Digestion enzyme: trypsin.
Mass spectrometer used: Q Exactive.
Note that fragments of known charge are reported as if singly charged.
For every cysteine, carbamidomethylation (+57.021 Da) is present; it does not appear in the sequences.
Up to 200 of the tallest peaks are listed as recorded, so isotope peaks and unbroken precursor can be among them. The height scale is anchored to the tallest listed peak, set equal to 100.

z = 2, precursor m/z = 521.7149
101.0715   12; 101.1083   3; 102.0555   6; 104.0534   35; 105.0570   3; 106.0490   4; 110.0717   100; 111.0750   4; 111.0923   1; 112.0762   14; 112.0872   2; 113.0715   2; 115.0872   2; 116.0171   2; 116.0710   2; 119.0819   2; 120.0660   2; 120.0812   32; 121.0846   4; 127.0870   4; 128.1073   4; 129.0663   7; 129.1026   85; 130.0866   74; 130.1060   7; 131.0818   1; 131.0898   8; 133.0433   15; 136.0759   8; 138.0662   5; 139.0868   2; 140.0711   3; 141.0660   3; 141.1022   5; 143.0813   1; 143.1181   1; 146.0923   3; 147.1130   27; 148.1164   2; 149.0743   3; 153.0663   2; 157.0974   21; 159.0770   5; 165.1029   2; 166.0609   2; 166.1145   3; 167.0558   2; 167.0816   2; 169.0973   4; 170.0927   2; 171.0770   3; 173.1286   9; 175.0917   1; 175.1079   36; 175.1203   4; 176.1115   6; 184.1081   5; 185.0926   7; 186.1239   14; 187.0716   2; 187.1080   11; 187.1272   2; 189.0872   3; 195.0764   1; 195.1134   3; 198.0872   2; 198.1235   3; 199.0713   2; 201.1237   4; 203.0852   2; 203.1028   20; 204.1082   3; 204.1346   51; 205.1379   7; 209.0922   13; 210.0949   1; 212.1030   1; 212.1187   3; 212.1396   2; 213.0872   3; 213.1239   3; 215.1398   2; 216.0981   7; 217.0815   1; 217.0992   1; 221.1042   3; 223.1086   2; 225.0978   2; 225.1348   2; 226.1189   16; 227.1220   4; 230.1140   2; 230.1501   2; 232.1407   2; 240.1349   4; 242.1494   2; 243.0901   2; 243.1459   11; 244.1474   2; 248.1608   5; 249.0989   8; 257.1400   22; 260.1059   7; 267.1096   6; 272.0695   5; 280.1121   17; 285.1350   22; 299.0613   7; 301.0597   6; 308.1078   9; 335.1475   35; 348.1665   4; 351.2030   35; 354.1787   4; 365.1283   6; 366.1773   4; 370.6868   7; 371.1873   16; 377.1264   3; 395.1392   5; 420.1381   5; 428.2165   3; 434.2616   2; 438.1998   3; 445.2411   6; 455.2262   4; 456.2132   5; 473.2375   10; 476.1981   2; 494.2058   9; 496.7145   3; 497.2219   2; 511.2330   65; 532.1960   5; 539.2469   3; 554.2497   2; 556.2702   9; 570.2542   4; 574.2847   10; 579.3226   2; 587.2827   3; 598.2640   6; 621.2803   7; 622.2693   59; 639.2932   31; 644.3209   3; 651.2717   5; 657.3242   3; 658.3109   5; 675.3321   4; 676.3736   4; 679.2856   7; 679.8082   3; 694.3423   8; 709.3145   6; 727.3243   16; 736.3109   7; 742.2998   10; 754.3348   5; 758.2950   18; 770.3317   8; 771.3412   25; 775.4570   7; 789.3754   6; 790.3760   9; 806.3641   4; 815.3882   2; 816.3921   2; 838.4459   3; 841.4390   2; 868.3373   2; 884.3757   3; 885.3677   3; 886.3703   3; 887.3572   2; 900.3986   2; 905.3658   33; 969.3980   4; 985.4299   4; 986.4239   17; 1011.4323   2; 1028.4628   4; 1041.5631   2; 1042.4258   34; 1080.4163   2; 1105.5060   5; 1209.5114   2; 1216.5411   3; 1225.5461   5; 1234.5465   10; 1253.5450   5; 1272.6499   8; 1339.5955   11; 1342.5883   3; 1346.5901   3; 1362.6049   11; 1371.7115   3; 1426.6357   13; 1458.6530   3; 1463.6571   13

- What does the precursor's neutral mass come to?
  The value is 1041.415 Da, the product of (m/z − 1.00728) and 2.

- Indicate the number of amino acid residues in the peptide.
  It contains 8 residues.

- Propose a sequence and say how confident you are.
  #1 HFCSFCGK [95%]

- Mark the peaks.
  Imm-H at 110.0717, y1-H2O at 129.1026, y1-NH3 at 130.0866, y4 at 511.2330, y2 at 204.1346, precursor at 1042.4258, y7 at 905.3658, Imm-F at 120.0812, y1 at 147.1130, b2 at 285.1350, a2 at 257.1400, y6 at 758.2950, Imm-C(cam) at 133.0433, y2-H2O at 186.1239, y2-NH3 at 187.1080, y4-NH3 at 494.2058, y1-NH3 iso1 at 131.0898, y2 iso1 at 205.1379, y1-H2O iso1 at 130.1060, y5 at 598.2640, internal-FCG at 365.1283, internal-FCS at 395.1392, b4 at 532.1960, Imm-F iso1 at 121.0846, Imm-H iso1 at 111.0750, internal-FCS-H2O at 377.1264, Imm-K at 101.1083, y7-H2O at 887.3572, y1 iso1 at 148.1164, y2-H2O iso1 at 187.1272

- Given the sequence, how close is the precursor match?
  Expected m/z 521.7153; deviation -0.8 ppm.